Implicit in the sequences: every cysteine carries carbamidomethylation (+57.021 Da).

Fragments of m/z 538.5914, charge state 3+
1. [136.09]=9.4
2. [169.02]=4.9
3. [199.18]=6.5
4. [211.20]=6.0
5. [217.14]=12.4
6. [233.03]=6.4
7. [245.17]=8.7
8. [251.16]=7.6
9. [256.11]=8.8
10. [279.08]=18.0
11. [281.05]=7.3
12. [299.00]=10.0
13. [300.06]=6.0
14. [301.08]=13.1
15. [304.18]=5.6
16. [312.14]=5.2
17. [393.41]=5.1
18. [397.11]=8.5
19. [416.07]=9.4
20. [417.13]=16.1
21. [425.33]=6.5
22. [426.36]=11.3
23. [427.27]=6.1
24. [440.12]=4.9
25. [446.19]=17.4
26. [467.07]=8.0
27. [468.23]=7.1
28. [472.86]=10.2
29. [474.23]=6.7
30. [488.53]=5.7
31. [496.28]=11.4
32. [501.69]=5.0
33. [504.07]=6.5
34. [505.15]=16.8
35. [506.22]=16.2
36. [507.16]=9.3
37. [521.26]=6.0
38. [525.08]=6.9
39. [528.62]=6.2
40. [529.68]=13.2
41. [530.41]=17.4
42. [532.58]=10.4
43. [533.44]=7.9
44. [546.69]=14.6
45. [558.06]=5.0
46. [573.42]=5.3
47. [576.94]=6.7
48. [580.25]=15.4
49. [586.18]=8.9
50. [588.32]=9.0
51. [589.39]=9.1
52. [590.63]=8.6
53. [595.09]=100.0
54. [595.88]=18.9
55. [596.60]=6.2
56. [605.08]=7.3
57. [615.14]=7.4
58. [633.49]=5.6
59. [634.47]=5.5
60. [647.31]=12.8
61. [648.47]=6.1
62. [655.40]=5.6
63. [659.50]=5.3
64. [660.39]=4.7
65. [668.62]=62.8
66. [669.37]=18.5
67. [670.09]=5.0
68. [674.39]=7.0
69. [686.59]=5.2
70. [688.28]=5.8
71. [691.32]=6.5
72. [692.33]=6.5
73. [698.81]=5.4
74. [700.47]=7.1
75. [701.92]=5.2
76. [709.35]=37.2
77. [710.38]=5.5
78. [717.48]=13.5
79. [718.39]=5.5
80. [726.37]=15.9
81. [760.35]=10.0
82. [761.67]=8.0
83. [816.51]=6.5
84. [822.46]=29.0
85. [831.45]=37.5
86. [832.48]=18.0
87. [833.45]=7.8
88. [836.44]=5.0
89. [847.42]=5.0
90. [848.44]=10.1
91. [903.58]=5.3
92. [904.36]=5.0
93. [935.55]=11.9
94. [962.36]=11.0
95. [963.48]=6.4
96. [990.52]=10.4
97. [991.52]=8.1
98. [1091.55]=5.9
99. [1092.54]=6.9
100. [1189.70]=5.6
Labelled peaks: 312.14 = y2, 425.33 = y3, 588.32 = y4, 717.48 = y5, 816.51 = y6, 903.58 = y7, 990.52 = y8, 1091.55 = y9, 546.69 = y9²⁺, 595.09 = y10²⁺, 397.11 = y10³⁺, 668.62 = y11²⁺, 446.19 = y11³⁺, 279.08 = b2, 426.36 = b3, 1189.70 = b10, 700.47 = y5-NH3, 251.16 = a2, 136.09 = Imm-Y, 718.39 = y5 M+1, 991.52 = y8 M+1
Best hit: YDFPTSSVEYIHR
Match probability: 99%
PTMs: none | Theoretical neutral mass: 1612.7522 Da | Explained intensity: 31% | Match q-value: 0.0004 | From protein: Probable ATP-dependent RNA helicase DDX52 (DDX52, Q9Y2R4) | Position in protein: 487-499 | Organism: Homo sapiens | Neutral mass: 1612.752 Da | Cleavage: one end was not made by the enzyme

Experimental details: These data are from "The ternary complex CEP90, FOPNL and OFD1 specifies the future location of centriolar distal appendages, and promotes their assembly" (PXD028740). Organism of origin: Homo sapiens. Digestion enzyme: trypsin. The spectra come from Orbitrap Fusion, and fragmentation was by CID. Fragment tolerance: 0.5 m/z.